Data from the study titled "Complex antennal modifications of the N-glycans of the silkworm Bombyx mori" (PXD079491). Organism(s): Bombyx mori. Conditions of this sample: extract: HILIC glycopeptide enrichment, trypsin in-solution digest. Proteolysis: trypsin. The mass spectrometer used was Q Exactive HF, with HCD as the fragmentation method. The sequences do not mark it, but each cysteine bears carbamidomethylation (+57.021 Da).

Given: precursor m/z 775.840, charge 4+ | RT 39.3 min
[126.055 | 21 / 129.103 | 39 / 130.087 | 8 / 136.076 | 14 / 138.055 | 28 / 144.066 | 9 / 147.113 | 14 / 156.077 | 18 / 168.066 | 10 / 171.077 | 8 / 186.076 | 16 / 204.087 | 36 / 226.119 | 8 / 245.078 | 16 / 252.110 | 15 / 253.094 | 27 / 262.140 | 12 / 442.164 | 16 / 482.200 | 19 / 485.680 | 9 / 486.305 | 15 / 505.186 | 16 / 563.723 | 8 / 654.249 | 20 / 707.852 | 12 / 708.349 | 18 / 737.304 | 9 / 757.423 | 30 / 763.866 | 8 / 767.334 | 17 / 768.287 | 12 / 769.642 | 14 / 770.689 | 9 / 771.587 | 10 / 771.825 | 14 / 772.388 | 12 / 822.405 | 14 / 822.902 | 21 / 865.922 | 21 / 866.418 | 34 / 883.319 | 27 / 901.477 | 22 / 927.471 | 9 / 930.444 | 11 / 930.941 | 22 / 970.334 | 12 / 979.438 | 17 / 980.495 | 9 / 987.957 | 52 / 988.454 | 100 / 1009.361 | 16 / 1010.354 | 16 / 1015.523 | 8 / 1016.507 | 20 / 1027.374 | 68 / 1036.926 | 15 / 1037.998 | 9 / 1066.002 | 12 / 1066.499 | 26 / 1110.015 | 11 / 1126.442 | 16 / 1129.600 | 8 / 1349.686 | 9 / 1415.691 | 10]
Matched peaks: 129.103 -> y1-H2O; 130.087 -> y1-NH3; 147.113 -> y1; 245.078 -> DE internal; 252.110 -> b2; 442.164 -> b8²⁺; 482.200 -> b4; 485.680 -> b9²⁺; 486.305 -> y4; 505.186 -> b10-H2O²⁺; 563.723 -> b11²⁺; 654.249 -> b6; 707.852 -> y14²⁺; 708.349 -> y14²⁺+i; 757.423 -> y7; 768.287 -> b7; 771.587 -> prec-NH3⁴⁺; 822.405 -> y16²⁺; 822.902 -> y16²⁺+i; 865.922 -> y17²⁺; 866.418 -> y17²⁺+i; 883.319 -> b8; 901.477 -> y9; 930.444 -> y18²⁺; 930.941 -> y18²⁺+i; 979.438 -> y19-NH3²⁺; 987.957 -> y19²⁺; 988.454 -> y19²⁺+i; 1009.361 -> b10-H2O; 1010.354 -> b10-NH3; 1015.523 -> y10; 1027.374 -> b10; 1066.002 -> y21²⁺; 1066.499 -> y21²⁺+i; 1126.442 -> b11
Call: HNTEGDNDSGVDESTQGNDLNGSPSSPNKK (confidence 99%)
Formula: C121H190N40O56; Share of listed intensity explained: 66%; Bonds covered: 17 of 29; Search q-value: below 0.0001; Protein match: Microtubule-associated protein (100302034, A0A8R2LV32); Organism: Bombyx mori